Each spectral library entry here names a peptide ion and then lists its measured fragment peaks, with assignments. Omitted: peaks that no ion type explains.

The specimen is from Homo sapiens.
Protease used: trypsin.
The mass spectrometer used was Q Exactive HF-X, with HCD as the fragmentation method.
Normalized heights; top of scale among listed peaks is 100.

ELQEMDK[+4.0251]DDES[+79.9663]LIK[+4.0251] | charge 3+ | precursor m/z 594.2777
215.140|100.0 = a2
225.124|51.4 = b2-H2O
242.150|17.1 = int(LQ)
243.132|11.0 = b2
248.155|16.8 = int(DK[+4.0251])
258.109|27.3 = int(QE)
264.222|32.2 = y2
353.183|55.3 = b3-H2O
377.307|9.7 = y3
446.328|11.4 = y4-H3PO4
469.278|31.6 = y8-H3PO4++
482.222|11.5 = b4-H2O
526.790|32.3 = y9-H3PO4++
575.370|28.6 = y5-H3PO4
575.775|10.9 = y9++
592.310|49.3 = y10-H3PO4++
641.290|12.0 = y10++
656.831|44.7 = y11-H3PO4++
690.400|25.7 = y6-H3PO4
720.864|17.7 = y12-H3PO4++
761.334|11.2 = y12-NH3++
761.837|12.0 = y12-NH3++ iso1
805.425|58.5 = y7-H3PO4
903.403|17.2 = y7
937.553|13.9 = y8-H3PO4
1052.574|21.8 = y9-H3PO4
1183.604|9.5 = y10-H3PO4
P(correct): 0.99

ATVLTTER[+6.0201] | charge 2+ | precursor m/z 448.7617
201.124|5.2 = int(TV)
213.160|5.5 = int(VL)
254.151|37.9 = b3-H2O
272.160|6.1 = b3
293.154|3.5 = y2-NH3
310.183|3.7 = y2
353.715|3.8 = y6-H2O++
394.205|3.1 = y3-NH3
411.231|12.9 = y3
494.267|3.0 = y4-H2O
495.251|3.2 = y4-NH3
512.278|82.4 = y4
607.351|7.2 = y5-H2O
625.362|100.0 = y5
706.426|4.6 = y6-H2O
724.431|62.2 = y6
825.485|2.3 = y7
P(correct): 0.99

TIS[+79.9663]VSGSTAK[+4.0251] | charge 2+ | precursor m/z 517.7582
215.139|22.1 = b2
222.175|6.5 = y2
284.161|21.3 = b3-H3PO4
323.223|8.0 = y3
361.704|8.5 = y8-H3PO4++
382.139|4.2 = b3
383.229|3.6 = b4-H3PO4
410.257|4.7 = y4
418.245|10.0 = y9-H3PO4++
467.277|11.2 = y5
468.769|8.2 = precursor-H3PO4++
536.304|2.6 = y6-H2O
554.313|45.9 = y6
653.378|16.1 = y7
722.399|100.0 = y8-H3PO4
802.365|3.2 = y8-H2O
820.378|28.1 = y8
835.486|5.2 = y9-H3PO4
P(correct): 0.99